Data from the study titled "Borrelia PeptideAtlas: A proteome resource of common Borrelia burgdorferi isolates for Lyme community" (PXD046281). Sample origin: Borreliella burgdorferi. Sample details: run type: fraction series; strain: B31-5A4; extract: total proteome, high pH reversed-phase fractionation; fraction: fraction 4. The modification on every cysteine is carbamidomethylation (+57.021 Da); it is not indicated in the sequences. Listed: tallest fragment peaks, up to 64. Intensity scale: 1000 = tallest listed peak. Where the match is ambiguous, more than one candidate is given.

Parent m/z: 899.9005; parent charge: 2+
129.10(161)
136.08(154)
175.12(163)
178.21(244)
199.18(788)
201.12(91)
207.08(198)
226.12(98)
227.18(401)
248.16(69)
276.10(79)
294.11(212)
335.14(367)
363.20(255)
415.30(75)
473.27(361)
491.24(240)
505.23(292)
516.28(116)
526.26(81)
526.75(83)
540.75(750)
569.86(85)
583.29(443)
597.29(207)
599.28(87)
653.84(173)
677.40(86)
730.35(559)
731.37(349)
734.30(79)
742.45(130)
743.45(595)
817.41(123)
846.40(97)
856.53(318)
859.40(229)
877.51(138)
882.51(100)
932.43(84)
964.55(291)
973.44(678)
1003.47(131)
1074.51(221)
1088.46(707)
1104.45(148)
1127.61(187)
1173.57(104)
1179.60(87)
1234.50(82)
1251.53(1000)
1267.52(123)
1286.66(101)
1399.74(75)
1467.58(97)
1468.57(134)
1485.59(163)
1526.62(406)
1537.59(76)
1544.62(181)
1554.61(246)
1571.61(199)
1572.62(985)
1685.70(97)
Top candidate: no confident match
Precursor neutral mass: 1797.786 Da